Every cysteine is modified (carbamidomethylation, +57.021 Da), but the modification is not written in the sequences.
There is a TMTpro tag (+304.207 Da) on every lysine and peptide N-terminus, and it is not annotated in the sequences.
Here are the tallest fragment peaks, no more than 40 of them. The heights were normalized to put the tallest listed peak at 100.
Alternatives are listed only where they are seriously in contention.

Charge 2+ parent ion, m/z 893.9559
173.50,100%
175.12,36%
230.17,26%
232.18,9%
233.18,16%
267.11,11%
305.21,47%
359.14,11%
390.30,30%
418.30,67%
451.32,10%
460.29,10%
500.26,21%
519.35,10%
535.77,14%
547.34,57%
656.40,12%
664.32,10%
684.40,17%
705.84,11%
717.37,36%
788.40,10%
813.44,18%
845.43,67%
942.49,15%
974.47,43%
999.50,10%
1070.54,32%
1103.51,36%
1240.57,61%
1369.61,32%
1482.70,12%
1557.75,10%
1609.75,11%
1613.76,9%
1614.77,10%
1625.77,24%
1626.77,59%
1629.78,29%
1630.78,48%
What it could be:
- LEHEEGAPCTAIR (firm, 99%)
Modifications: only the fixed ones
Molecular formula: C69[13C]7H124N20[15N]2O25S
Intensity explained: 66%
Precursor neutral mass: 1785.897 Da
Order not fixed by the main ion series: P8-C9, T10-I12
Fragment annotation: 418.30 b1; 845.43 y8; 1240.57 y11; 547.34 b2; 305.21 cleaved tag; 974.47 y9; 175.12 y1; 717.37 y6; 1103.51 y10; 1070.54 b7; 1369.61 y12; 390.30 a1; 500.26 b6++; 813.44 b4; 684.40 b3; 942.49 b5; 535.77 b7++; 656.40 a3; 359.14 int PCT; 267.11 int EH; 705.84 b10-H2O++; 460.29 y4; 519.35 a2; 664.32 b9++; 999.50 b6; 788.40 y7

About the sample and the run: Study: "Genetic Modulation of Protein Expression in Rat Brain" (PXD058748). The sample was taken from Rattus norvegicus. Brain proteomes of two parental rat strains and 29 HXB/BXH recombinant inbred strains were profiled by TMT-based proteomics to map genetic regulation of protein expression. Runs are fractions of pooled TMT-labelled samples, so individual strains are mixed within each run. Experimental condition: material: whole brain. Digestion was done with trypsin. Setup: Orbitrap Fusion, HCD.